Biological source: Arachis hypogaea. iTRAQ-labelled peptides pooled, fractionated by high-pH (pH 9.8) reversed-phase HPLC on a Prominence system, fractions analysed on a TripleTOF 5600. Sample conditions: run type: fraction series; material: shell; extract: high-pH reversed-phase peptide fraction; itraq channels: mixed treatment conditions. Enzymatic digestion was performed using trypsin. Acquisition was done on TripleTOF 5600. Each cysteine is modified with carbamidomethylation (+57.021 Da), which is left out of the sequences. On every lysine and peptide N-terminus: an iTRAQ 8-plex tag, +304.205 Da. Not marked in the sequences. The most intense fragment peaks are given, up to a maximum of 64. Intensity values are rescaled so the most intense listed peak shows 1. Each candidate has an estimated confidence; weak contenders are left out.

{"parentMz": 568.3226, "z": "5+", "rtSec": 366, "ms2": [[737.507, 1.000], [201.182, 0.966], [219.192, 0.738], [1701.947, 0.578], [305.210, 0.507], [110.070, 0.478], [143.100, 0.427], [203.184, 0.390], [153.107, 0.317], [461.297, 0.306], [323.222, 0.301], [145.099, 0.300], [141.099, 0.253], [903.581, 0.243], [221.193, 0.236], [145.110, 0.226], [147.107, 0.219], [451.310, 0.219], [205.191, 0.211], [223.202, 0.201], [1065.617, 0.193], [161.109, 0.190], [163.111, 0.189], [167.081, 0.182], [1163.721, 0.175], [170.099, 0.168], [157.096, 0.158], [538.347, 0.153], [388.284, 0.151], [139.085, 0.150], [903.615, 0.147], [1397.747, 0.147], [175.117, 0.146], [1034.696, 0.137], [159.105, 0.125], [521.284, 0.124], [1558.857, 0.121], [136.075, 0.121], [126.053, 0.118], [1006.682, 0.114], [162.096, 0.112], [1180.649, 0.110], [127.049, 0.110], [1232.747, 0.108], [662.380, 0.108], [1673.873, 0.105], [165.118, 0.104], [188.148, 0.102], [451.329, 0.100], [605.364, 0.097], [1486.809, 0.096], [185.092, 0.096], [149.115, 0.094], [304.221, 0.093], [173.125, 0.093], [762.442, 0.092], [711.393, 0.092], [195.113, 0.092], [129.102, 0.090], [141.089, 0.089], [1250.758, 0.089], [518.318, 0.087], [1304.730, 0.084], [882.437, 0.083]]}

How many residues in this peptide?
Length: 16 residues.

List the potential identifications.
KPSLESTDGKGDGDKS
Chance of being right: 99%
Lower-ranked matches: none

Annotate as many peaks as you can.
305.210 -> cleaved tag | 461.297 -> b(3) 2+ | 538.347 -> y(2) | 737.507 -> b(1) | 762.442 -> b(9) 2+ | 882.437 -> y(6) | 903.581 -> b(3)-H2O | 1006.682 -> a(4) | 1034.696 -> b(4) | 1163.721 -> b(5) | 1232.747 -> b(6)-H2O | 1250.758 -> b(6) | 1486.809 -> y(9)

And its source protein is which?
Tetratricopeptide SHNi-TPR domain-containing protein (Ahy_B05g079494, A0A444Z9Z3), residues 541 to 556; the same sequence is also encoded elsewhere (other genes: 1).

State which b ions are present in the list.
b1, b3, b4, b5, b6 and b9.

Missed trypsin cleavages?
Number missed: 2, directly after K10 and K15.